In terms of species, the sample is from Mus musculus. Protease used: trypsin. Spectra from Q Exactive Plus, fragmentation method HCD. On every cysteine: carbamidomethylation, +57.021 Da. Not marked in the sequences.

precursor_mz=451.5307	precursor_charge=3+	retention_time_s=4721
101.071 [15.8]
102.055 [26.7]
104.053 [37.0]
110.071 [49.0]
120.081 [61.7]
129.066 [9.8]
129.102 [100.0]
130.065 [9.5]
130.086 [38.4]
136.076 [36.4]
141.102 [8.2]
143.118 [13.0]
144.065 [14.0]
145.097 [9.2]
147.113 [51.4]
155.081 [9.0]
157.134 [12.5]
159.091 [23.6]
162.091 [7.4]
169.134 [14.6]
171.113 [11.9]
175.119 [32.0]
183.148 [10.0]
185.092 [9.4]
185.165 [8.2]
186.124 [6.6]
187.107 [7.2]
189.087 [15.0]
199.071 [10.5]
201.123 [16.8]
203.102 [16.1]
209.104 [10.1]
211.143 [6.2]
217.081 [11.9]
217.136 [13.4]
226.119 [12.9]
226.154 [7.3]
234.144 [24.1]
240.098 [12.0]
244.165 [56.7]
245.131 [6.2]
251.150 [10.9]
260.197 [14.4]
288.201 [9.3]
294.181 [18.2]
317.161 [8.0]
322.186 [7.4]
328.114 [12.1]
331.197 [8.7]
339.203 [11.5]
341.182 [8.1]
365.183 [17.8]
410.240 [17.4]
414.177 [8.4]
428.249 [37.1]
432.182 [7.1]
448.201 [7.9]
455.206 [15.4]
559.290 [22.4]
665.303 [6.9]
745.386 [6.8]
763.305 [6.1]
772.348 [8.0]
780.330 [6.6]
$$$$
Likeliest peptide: DTEQVDNWMSK
Confidence in the match: high
Mods: none | Formula: C56H85N15O22S | Precursor mass error: -0.9 ppm | Explained intensity: 36% | Backbone bonds with an ion: 6 of 10 | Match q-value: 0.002 | Protein: Spectrin alpha chain, non-erythrocytic 1 (Sptan1, P16546) | Residues: 475-485 | Protein's organism: Mus musculus | Order taken from the database: D1-T2, E3-V5, N7-W8
What each peak is: 147.11: y1; 234.14: y2; 365.18: y3; 665.30: y5; 780.33: y6; 217.08: b2; 129.10: y1-18; 130.09: y1-17; 763.31: y6-17; 199.07: b2-18; 328.11: b3-18; 189.09: a2; 101.07: immonium Q; 102.06: immonium E; 104.05: immonium M; 159.09: immonium W